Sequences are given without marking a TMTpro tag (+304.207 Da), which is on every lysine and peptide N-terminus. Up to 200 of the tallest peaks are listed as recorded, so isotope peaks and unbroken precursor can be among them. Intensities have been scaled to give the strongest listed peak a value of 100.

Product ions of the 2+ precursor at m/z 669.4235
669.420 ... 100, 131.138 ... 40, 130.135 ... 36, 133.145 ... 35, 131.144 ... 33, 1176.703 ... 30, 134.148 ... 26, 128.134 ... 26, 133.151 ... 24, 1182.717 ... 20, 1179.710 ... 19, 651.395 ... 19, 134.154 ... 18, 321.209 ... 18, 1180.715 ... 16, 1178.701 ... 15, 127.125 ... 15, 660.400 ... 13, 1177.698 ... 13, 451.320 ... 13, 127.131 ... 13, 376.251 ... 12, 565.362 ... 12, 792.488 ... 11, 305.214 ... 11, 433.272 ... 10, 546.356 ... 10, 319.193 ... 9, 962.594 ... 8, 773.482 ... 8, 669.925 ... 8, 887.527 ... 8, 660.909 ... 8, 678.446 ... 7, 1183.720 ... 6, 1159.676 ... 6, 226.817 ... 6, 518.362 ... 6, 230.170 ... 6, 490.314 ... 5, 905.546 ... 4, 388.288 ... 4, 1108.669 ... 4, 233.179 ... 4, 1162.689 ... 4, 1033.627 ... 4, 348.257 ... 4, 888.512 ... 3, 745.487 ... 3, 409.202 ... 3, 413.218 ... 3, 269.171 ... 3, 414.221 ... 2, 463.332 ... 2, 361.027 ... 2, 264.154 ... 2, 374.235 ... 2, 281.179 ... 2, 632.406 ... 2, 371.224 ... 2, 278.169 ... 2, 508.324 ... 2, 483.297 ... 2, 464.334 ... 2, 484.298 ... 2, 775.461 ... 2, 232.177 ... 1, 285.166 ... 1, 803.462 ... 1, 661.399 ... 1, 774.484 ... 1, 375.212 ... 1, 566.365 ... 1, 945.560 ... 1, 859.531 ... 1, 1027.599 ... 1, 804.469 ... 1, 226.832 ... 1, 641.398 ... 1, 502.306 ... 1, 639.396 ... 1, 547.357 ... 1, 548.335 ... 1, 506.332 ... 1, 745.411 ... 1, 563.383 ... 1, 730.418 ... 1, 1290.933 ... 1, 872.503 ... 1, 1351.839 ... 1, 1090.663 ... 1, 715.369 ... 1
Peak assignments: 127.125 (reporter); 127.131 (reporter); 128.134 (reporter); 130.135 (reporter); 131.138 (reporter); 131.144 (reporter); 133.145 (reporter); 133.151 (reporter); 134.148 (reporter); 134.154 (reporter); 305.214 (tag ion); 348.257 (a1); 376.251 (b1); 433.272 (b2); 451.320 (y1); 518.362 (a3); 546.356 (b3); 547.357 (b3+i); 548.335 (y2-NH3); 565.362 (y2); 566.365 (y2+i); 632.406 (a4); 660.400 (b4); 661.399 (b4+i); 669.420 (prec^2); 669.925 (prec^2+i); 678.446 (y3); 745.487 (a5); 773.482 (b5); 774.484 (b5+i); 775.461 (y4-NH3); 792.488 (y4); 859.531 (a6); 887.527 (b6); 945.560 (y6-NH3); 962.594 (y6)
Putative peptide: AGINLNK, probability 90%; else AGININK, probability 5%
The I/L forms fit the peaks equally well.
Molecular formula: C47[13C]14H106N12[15N]4O16
Matched intensity: 66%
Bond coverage: 6 of 6
Precursor neutral mass: 1336.832 Da

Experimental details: Proteins were digested with trypsin. Spectrometer: Orbitrap Fusion Lumos.